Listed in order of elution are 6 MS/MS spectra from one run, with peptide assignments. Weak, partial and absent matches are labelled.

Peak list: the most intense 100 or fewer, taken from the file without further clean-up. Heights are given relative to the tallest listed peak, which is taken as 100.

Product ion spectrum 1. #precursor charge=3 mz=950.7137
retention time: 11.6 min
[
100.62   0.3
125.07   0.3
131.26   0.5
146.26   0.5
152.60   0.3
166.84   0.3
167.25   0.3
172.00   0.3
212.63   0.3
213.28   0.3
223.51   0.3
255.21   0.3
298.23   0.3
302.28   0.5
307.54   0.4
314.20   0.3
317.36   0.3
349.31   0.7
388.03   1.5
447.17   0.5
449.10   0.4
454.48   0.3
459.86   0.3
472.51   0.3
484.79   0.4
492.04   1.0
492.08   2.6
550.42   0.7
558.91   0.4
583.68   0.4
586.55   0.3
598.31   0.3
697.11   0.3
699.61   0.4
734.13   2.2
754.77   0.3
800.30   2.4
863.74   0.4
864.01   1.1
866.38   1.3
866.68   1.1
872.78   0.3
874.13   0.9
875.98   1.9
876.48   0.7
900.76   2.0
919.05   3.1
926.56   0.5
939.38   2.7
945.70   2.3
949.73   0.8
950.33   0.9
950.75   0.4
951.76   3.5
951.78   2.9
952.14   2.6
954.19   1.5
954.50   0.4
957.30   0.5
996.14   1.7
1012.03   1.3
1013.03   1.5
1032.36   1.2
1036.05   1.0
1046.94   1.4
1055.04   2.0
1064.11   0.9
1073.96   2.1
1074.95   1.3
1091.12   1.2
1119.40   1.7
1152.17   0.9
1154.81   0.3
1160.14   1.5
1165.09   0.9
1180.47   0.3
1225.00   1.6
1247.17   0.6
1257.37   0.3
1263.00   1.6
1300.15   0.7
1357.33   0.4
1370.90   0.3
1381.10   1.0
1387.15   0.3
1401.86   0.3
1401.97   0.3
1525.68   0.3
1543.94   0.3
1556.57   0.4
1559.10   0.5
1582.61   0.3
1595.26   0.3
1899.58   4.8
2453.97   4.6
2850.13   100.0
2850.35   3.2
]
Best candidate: TKS[Phospho]PPASSAASADQHSQSGSSS[Phospho]DNTER
Reliability: speculative
Also possible: TKS[Phospho]PPASSAASADQHSQSGSS[Phospho]SDNTER - speculative; TKS[Phospho]PPASSAASADQHSQSGS[Phospho]SSDNTER - speculative; TKS[Phospho]PPASSAASADQHSQSGSSSDNT[Phospho]ER - speculative
Peak annotations, assuming the first: 800.30: y14++, 866.38: b17++, 1032.36: y9, 1119.40: y10, 1225.00: b25-H3PO4++, 2453.97: y24, 2850.13: prec

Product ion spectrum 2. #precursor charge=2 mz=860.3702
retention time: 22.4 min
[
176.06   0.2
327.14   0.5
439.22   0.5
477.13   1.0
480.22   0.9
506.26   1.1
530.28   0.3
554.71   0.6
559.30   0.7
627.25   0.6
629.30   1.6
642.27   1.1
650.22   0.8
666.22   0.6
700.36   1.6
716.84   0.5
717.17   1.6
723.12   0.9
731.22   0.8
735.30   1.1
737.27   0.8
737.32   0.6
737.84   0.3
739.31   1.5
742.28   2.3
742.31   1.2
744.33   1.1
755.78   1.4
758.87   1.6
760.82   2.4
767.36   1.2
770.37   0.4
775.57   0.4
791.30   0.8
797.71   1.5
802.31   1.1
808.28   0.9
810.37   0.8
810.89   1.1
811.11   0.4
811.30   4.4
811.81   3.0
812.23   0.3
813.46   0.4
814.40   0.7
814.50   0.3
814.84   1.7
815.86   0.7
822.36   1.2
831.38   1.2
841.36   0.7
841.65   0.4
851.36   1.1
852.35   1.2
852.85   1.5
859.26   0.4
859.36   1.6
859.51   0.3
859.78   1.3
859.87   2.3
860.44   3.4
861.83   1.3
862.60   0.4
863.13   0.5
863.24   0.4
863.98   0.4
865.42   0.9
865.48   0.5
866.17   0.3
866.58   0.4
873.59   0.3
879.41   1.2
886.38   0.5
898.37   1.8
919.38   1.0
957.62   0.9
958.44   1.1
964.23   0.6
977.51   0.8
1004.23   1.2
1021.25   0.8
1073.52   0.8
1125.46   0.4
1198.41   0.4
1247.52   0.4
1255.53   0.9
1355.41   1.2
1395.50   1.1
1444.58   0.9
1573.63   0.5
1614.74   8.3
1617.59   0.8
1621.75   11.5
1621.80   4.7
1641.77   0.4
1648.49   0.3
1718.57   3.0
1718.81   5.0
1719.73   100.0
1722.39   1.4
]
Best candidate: TTRTS[Phospho]DVGGYYYEK
Reliability: speculative
Also possible: TTRT[Phospho]SDVGGYYYEK - speculative; TT[Phospho]RTSDVGGYYYEK - speculative; T[Phospho]TRTSDVGGYYYEK - speculative
Peak annotations, assuming the first: 439.22: y3, 627.25: b5, 742.28: b6, 822.36: y6, 841.36: b7, 851.36: prec-H2O++, 898.37: b8, 1444.58: b12, 1573.63: b13, 1719.73: prec

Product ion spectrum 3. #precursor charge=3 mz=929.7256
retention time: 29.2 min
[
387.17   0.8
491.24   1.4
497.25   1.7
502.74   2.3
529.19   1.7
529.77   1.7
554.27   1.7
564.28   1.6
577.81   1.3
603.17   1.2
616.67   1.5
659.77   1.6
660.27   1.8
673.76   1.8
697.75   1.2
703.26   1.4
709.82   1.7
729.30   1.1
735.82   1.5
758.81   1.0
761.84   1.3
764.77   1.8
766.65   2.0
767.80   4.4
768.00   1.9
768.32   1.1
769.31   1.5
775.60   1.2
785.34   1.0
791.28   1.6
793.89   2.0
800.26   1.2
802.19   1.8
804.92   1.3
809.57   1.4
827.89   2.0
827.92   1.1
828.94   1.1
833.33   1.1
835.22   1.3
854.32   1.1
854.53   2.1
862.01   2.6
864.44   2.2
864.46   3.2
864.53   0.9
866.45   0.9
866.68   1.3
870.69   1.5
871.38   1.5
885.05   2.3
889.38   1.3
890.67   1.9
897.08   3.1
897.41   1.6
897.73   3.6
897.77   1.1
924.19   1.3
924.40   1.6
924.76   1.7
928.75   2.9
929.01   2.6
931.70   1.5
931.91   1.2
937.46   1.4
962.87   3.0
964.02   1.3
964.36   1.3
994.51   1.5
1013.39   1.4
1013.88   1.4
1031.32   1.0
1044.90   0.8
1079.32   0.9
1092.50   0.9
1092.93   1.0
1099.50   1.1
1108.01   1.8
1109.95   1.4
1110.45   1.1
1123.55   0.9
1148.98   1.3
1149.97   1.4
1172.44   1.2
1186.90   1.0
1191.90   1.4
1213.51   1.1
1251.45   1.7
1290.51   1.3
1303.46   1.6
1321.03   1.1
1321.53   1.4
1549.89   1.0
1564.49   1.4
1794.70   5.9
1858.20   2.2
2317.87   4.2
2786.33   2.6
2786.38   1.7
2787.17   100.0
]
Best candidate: LPQQDHTT[Phospho]TTDSEMEEPYLQESK
Reliability: speculative
Also possible: LPQQDHT[Phospho]TTTDSEMEEPYLQESK - speculative; LPQQDHTTT[Phospho]TDSEMEEPYLQESK - speculative; LPQQDHTTTT[Phospho]DSEMEEPYLQESK - speculative
Organism: Homo sapiens
Peak annotations, assuming the first: 491.24: y4, 497.25: y8++, 502.74: b9-H3PO4++, 564.28: b5-H2O, 659.77: b11++, 660.27: b11++ isotope, 758.81: b13-H2O++, 767.80: b13++, 833.33: b14++, 864.44: y7, 897.08: prec-H3PO4+++, 897.41: prec-H3PO4+++ isotope, 897.73: prec-H3PO4+++ 2nd isotope, 1148.98: b19++, 1321.03: b22++, 1321.53: b22++ isotope, 1794.70: b15, 2787.17: prec

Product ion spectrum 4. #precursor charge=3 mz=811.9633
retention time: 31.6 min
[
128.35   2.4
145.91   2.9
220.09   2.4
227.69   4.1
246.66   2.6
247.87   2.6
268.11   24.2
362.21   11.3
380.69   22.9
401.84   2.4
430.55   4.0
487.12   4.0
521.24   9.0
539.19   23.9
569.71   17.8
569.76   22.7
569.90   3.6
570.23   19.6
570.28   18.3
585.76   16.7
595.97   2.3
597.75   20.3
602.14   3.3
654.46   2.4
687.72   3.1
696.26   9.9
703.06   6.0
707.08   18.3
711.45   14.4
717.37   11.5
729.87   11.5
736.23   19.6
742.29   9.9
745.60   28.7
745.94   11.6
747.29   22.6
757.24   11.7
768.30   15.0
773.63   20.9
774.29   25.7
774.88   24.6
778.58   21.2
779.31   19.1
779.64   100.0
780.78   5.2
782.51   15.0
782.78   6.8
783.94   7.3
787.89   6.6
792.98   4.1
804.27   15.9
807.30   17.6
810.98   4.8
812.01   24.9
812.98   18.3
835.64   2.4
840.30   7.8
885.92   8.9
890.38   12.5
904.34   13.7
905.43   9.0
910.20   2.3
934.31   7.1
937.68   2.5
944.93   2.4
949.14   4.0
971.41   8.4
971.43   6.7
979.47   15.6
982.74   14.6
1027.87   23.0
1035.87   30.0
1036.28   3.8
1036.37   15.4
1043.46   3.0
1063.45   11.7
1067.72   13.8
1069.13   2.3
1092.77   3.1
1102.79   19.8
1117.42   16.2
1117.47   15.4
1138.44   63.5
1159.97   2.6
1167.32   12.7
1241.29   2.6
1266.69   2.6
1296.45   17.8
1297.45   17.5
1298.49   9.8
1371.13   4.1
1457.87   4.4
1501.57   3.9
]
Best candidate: [Acetyl]-ASYFDEHDC[Carbamidomethyl]EPSDPEQET[Phospho]R
Reliability: fair
Also possible: [Acetyl]-ASYFDEHDC[Carbamidomethyl]EPS[Phospho]DPEQETR - speculative
Organism: Homo sapiens
Peak annotations, assuming the first: 774.29: y18+++, 779.31: prec-H3PO4+++, 840.30: y13++, 1035.87: y16++, 1036.37: y16++ isotope, 1138.44: y9, 1296.45: b10, 1297.45: b10 isotope

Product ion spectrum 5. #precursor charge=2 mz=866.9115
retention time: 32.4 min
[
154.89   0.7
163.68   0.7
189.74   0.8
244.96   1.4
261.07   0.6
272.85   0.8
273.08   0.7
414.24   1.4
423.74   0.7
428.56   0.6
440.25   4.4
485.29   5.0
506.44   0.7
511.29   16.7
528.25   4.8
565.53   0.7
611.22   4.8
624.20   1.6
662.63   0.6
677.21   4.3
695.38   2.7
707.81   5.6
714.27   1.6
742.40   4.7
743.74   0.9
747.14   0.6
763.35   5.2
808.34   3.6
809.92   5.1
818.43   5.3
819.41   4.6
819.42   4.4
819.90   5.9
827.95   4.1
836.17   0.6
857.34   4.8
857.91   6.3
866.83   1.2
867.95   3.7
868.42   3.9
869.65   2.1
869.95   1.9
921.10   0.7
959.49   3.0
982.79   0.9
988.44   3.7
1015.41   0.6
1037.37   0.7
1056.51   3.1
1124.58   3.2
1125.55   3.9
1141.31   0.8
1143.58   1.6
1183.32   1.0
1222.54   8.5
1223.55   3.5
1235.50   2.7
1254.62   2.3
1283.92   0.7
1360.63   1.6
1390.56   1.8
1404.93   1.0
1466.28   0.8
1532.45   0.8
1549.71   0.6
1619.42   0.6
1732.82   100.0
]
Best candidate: APQTLPSPEADALAGS[Phospho]K
Reliability: tentative
Also possible: APQTLPS[Phospho]PEADALAGSK - speculative
Peak annotations, assuming the first: 511.29: b5, 695.38: b7, 857.91: prec-H2O++, 1222.54: y12, 1223.55: y12 isotope, 1732.82: prec

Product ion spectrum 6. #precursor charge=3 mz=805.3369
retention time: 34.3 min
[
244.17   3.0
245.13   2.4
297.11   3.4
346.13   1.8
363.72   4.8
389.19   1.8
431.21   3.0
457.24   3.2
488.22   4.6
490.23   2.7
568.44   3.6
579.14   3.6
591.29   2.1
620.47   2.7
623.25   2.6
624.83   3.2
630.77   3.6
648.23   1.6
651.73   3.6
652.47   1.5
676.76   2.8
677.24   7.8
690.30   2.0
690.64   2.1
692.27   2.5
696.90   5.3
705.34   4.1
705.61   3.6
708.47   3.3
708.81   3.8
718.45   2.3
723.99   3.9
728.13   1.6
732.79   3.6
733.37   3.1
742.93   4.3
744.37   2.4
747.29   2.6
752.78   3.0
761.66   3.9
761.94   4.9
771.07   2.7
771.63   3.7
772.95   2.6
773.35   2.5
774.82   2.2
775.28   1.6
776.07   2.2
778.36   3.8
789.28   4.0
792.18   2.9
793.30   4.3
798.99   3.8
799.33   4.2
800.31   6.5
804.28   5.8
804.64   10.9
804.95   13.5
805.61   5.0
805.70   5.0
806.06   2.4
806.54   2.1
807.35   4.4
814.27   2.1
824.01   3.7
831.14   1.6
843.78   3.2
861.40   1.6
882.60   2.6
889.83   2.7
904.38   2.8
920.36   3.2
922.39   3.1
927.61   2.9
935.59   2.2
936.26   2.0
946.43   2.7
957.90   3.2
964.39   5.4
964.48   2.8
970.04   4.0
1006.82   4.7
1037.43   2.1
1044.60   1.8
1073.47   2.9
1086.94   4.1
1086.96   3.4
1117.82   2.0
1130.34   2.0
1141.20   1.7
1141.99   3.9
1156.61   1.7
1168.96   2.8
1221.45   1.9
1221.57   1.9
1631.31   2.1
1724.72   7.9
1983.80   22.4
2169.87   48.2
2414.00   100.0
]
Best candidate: MLWGSDPY[Phospho]PHAEPQQATT[Phospho]PK
Reliability: tentative
Also possible: MLWGSDPYPHAEPQQAT[Phospho]T[Phospho]PK - speculative; MLWGSDPY[Phospho]PHAEPQQAT[Phospho]TPK - speculative
Organism: Homo sapiens
Peak annotations, assuming the first: 245.13: b2, 431.21: b3, 488.22: b4, 690.30: b6, 732.79: b12++, 761.66: y19+++, 775.28: int PY[Phospho]PHAE, 920.36: y15++, 1141.99: y19++, 1724.72: y14, 1983.80: y17, 2169.87: y18, 2414.00: prec

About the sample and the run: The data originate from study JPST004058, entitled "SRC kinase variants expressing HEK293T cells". Biological source: Homo sapiens. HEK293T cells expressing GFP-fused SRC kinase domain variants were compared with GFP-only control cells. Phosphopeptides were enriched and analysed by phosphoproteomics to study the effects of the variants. Conditions of this sample: strain: HEK293T; material: cell lysate; extract: TiO2 phosphopeptide enrichment. Proteolytic enzyme: trypsin.